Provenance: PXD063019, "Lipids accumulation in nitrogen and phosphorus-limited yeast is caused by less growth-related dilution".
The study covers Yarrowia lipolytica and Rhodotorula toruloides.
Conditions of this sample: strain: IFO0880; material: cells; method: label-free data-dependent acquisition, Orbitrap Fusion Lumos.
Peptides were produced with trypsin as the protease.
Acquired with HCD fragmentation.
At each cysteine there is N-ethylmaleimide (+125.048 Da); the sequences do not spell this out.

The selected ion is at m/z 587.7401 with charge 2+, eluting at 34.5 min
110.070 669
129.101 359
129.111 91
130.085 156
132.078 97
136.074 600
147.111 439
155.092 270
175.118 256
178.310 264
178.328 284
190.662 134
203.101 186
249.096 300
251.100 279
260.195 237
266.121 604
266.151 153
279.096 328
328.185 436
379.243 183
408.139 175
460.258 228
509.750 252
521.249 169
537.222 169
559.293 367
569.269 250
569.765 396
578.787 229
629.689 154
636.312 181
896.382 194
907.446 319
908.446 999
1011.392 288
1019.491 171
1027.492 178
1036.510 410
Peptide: YDEMVNEM[Oxidation]K [likely] or YDEM[Oxidation]VNEMK [long shot]
Measured neutral mass: 1173.466 Da
Explained peaks, assuming the first:
110.070 669 n/a
129.101 359 y1-H2O
129.111 91 n/a
130.085 156 y1-NH3
132.078 97 n/a
136.074 600 imm(Y)
147.111 439 y1
155.092 270 n/a
175.118 256 n/a
178.310 264 n/a
178.328 284 n/a
190.662 134 n/a
203.101 186 n/a
249.096 300 n/a
251.100 279 a2
260.195 237 n/a
266.121 604 n/a
266.151 153 n/a
279.096 328 b2
328.185 436 n/a
379.243 183 n/a
408.139 175 b3
460.258 228 n/a
509.750 252 n/a
521.249 169 n/a
537.222 169 n/a
559.293 367 n/a
569.269 250 n/a
569.765 396 n/a
578.787 229 n/a
629.689 154 n/a
636.312 181 y5
896.382 194 y7
907.446 319 n/a
908.446 999 n/a
1011.392 288 y8
1019.491 171 n/a
1027.492 178 n/a
1036.510 410 n/a